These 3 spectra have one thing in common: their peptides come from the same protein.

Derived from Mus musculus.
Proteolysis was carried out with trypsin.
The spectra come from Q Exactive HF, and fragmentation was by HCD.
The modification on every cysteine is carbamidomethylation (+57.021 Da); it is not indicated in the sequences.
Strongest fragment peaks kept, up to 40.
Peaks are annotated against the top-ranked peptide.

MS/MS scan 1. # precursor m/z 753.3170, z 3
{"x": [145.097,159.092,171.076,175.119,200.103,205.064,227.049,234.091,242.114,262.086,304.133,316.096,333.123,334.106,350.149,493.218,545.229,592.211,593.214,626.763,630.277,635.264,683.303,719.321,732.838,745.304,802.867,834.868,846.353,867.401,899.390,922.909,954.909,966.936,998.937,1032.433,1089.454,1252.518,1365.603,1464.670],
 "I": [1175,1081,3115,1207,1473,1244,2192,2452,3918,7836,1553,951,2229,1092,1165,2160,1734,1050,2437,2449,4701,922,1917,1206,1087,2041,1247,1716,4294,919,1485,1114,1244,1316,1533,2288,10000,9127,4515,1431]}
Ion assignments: [(159.09, "W immonium"), (175.12, "y1"), (200.10, "internal AQ"), (205.06, "internal GM[Oxidation]"), (234.09, "a2"), (262.09, "b2"), (304.13, "internal GM[Oxidation]V"), (316.10, "internal EGM[Oxidation]-H2O"), (333.12, "b3"), (334.11, "internal EGM[Oxidation]"), (493.22, "y4"), (545.23, "y9(2+)"), (626.76, "y10(2+)"), (630.28, "y5"), (683.30, "y11(2+)"), (732.84, "y12(2+)"), (745.30, "y6"), (802.87, "y14-CH4SO(2+)"), (834.87, "y14(2+)"), (846.35, "y7"), (899.39, "y15(2+)"), (954.91, "y16-NH3(2+)"), (966.94, "y17-CH4SO(2+)"), (998.94, "y17(2+)"), (1032.43, "y8"), (1089.45, "y9"), (1252.52, "y10"), (1365.60, "y11"), (1464.67, "y12")]
Interpretation: TCAQEGM[Oxidation]VLYGWTDHSACR (near certain, 99%)

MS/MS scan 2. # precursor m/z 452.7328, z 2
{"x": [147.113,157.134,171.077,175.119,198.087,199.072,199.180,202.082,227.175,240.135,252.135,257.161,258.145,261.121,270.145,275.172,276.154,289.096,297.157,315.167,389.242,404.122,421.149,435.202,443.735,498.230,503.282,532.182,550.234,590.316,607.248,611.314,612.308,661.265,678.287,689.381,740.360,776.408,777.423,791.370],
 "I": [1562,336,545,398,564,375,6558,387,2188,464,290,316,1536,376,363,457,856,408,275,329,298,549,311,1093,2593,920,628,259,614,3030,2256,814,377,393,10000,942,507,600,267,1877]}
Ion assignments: [(147.11, "y1"), (199.18, "a2"), (227.18, "b2"), (257.16, "y2-H2O"), (258.15, "y2-NH3"), (275.17, "y2"), (289.10, "internal CQ"), (404.12, "internal DCQ"), (435.20, "y3"), (550.23, "y4"), (607.25, "y5"), (661.27, "y6-NH3"), (678.29, "y6"), (791.37, "y7")]
Interpretation: LLAGDCQK (near certain, 99%)

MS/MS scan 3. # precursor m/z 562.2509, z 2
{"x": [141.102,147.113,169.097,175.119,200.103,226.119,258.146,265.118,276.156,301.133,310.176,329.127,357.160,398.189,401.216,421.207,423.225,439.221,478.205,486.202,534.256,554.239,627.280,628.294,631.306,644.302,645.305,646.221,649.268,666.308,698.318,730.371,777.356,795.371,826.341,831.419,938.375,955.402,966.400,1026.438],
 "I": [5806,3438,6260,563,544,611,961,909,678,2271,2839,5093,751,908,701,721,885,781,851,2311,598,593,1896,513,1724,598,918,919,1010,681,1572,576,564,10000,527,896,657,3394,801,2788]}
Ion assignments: [(141.10, "a2"), (147.11, "y1"), (169.10, "b2"), (226.12, "internal PAG"), (301.13, "a3"), (310.18, "y2"), (329.13, "b3"), (357.16, "internal PAGM"), (398.19, "y7(2+)"), (421.21, "y3-H2O"), (439.22, "y3"), (478.21, "y8(2+)"), (486.20, "internal PAGME"), (554.24, "b6"), (627.28, "y5"), (649.27, "internal PAGMEY"), (698.32, "y6"), (777.36, "y7-H2O"), (795.37, "y7"), (938.38, "y8-NH3"), (955.40, "y8"), (1026.44, "y9")]
Interpretation: PACPAGMEYK (near certain, 99%)

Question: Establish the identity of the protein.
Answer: von Willebrand factor (Vwf, Q8CIZ8).